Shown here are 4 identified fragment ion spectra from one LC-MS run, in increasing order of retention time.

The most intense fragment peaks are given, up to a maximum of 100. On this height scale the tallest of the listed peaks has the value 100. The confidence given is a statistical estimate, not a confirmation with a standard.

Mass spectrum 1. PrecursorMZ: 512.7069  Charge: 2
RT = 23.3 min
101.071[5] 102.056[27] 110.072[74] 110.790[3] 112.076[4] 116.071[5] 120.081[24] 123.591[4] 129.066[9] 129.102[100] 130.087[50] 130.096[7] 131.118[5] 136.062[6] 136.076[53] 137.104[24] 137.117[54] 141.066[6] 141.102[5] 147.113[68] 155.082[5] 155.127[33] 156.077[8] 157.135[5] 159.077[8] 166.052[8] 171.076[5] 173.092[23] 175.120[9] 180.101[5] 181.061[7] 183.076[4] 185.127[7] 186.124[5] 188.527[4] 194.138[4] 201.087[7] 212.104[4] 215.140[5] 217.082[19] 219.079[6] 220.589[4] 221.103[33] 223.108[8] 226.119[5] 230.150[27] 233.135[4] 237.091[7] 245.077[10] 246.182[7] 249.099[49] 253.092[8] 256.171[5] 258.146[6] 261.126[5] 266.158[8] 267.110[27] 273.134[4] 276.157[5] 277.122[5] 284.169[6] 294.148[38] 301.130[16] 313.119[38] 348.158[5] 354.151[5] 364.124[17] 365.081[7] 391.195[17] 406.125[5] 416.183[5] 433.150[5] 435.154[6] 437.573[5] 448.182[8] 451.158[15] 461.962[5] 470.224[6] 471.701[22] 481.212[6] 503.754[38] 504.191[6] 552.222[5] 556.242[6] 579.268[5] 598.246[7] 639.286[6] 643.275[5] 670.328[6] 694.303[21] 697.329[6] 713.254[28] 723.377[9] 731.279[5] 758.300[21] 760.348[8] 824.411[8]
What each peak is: 147.11 y1 +K; 294.15 y2 +M(+15.99); 556.24 y4 +FD; 643.28 y5 +S; 758.30 y6 +D; 448.18 y7++ +H; 267.11 b2 +EH; 129.10 y1-H2O; 130.09 y1-NH3; 230.15 y2-CH4SO; 277.12 y2-NH3; 694.30 y6-CH4SO; 416.18 y7-CH4SO++; 249.10 b2-H2O; 364.12 b3-H2O; 451.16 b4-H2O; 713.25 b6-H2O; 102.06 a1; 504.19 precursor-NH3++; 110.07 imm H; 120.08 imm F
Suggested sequence: EHDSFDM(+15.99)K
Reliability: almost certain
Order taken from the database: F5-D6

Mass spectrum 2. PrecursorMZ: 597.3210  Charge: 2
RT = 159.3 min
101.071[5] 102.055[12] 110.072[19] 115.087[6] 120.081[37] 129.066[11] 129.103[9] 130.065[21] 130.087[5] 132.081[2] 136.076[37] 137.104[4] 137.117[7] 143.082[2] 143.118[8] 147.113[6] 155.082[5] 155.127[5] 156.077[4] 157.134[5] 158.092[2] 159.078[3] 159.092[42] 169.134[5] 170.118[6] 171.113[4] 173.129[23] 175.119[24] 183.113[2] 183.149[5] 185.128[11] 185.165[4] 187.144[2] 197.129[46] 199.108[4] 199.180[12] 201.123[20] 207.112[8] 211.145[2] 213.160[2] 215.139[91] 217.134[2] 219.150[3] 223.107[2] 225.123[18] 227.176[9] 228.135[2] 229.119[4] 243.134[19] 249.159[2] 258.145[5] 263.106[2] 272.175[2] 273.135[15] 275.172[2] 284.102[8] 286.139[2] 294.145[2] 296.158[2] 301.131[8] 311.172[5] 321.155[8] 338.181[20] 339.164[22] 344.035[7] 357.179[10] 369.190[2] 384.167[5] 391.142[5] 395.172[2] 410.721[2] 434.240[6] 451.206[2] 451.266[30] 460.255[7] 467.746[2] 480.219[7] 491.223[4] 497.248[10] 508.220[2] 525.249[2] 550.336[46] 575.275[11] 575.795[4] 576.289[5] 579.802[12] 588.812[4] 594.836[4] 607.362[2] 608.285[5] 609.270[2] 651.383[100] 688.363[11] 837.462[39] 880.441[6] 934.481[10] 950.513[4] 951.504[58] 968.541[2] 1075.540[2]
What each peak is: 175.12 y1 +R; 338.18 y2 +Y; 451.27 y3 +L; 550.34 y4 +V; 651.38 y5 +T; 837.46 y6 +W; 951.50 y7 +N; 243.13 b2 +Q(+0.98)I; 357.18 b3 +N; 158.09 y1-NH3; 321.16 y2-NH3; 434.24 y3-NH3; 410.72 y6-NH3++; 934.48 y7-NH3; 467.75 y7-NH3++; 225.12 b2-H2O; 339.16 b3-H2O; 525.25 b4-H2O; 102.06 a1; 215.14 a2; 588.81 precursor-NH3++; 173.13 int(TV-CO); 183.11 int(TV-H2O); 185.17 int(VL-CO); 201.12 int(TV); 213.16 int(VL); 228.14 int(IN); 273.14 int(NW-CO); 301.13 int(NW); 136.08 imm Y; 159.09 imm W
Suggested sequence: Q(+0.98)INWTVLYR
Reliability: almost certain
Order taken from the database: Q1-I2

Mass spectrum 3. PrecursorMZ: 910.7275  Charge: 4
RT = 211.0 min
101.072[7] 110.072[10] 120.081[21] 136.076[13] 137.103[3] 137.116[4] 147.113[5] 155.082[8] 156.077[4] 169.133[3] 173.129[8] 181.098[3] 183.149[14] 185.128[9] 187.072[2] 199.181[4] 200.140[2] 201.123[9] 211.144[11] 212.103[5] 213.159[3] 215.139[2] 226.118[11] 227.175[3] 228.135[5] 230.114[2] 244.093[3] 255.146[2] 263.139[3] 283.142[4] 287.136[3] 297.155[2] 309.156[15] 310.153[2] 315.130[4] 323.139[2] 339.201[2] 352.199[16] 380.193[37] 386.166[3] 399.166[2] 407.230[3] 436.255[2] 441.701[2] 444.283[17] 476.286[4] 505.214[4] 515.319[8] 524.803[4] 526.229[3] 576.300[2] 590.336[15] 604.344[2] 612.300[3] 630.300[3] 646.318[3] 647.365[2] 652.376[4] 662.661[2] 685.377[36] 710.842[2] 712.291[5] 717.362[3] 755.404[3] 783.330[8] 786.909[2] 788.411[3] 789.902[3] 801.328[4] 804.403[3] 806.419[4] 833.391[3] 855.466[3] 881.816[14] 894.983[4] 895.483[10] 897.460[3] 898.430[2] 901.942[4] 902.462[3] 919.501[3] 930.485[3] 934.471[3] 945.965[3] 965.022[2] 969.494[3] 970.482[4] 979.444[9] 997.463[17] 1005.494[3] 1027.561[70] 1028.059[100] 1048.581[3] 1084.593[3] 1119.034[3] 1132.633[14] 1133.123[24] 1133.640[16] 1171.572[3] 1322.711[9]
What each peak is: 147.11 y1 +K; 444.28 y4 +PSL; 515.32 y5 +A; 652.38 y6 +H; 1048.58 y9 +PWL; 524.80 y9++; 789.90 y14++; 894.98 y16++ +PL; 1027.56 y19++ +PPA; 685.38 y19+++; 1132.63 y21++ +PL; 881.82 y26+++; 244.09 b3 +GAD; 315.13 b4 +A; 386.17 b5 +A; 801.33 b10; 997.46 b12 +PV; 717.36 y13-NH3++; 526.23 b7-H2O; 712.29 b9-H2O; 783.33 b10-H2O; 979.44 b12-H2O; 101.07 a2; 287.14 a4; 212.10 int(GPG); 226.12 int(PGA); 230.11 int(AGT); 283.14 int(GPGA); 309.16 int(PGPG); 339.20 int(PLQ); 380.19 int(PGPGA); 436.26 int(PGAPL); 476.29 int(PLPPA); 604.34 int(PPAPLQ); 110.07 imm H; 1028.06 y19++ iso1
Suggested sequence: GADAAGTGEAPVPGPGAPLPPAPLQVSESPWLHAPSLK
Reliability: highly likely
Order taken from the database: G1-D3, G6-A10, P11-V12, P13-A17, P18-L19, P20-A22, P23-L24, Q25-S29, P30-L32, P35-L37

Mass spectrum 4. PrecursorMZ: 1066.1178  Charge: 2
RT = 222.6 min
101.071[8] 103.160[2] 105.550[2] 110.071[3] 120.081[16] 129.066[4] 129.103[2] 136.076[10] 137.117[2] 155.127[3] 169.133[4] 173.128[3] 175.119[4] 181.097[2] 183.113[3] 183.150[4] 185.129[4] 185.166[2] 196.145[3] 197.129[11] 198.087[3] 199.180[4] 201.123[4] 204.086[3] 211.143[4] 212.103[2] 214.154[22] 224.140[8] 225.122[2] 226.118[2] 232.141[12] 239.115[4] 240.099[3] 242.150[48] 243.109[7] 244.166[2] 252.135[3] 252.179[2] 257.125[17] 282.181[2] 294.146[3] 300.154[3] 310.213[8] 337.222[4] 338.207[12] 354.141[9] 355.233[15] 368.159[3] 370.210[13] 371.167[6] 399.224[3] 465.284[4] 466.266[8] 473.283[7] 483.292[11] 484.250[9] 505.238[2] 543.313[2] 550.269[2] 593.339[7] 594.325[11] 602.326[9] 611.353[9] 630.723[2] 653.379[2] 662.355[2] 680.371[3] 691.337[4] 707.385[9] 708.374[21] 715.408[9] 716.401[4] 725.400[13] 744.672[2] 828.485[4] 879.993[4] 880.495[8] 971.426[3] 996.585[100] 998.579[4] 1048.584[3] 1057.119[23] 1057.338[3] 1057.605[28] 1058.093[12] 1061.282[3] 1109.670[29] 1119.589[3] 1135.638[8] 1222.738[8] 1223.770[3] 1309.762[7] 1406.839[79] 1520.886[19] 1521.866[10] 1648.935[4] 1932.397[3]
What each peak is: 175.12 y1 +R; 232.14 y2 +G; 473.28 y4 +QI; 602.33 y5 +Q(+0.98); 715.41 y6 +L; 828.49 y7 +L; 996.59 y9 +PA; 1109.67 y10 +L; 1222.74 y11 +L; 1406.84 y13 +PS; 1520.89 y14 +N; 1648.94 y15 +Q; 242.15 b2 +QI; 355.23 b3 +I; 483.29 b4 +Q; 611.35 b5 +Q; 725.40 b6 +N; 1135.64 b10; 879.99 y16-H2O++; 880.50 y16-NH3++; 224.14 b2-H2O; 225.12 b2-NH3; 337.22 b3-H2O; 338.21 b3-NH3; 465.28 b4-H2O; 466.27 b4-NH3; 593.34 b5-H2O; 594.33 b5-NH3; 707.39 b6-H2O; 708.37 b6-NH3; 101.07 a1; 214.15 a2; 1057.12 precursor-H2O++; 1057.61 precursor-NH3++; 173.13 int(SL-CO); 183.11 int(SL-H2O); 183.15 int(LP-CO); 185.13 int(AL); 201.12 int(SL); 211.14 int(LP); 212.10 int(NP); 243.11 int(QN); 257.13 int(QQ); 282.18 int(LPA); 370.21 int(IQQ); 371.17 int(QQN); 484.25 int(IQQN)
Suggested sequence: QIIQQNPSLLPALLQ(+0.98)QIGR
Reliability: almost certain
Order taken from the database: Q1-I2, P7-S8, P11-A12, Q16-I17

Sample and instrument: The sample derives from Homo sapiens. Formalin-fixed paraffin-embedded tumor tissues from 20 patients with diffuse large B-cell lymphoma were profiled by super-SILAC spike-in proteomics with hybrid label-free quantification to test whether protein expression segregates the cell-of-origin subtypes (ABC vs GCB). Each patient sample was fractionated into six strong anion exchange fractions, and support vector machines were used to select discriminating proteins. For digestion, trypsin was used. Fragmentation method: HCD.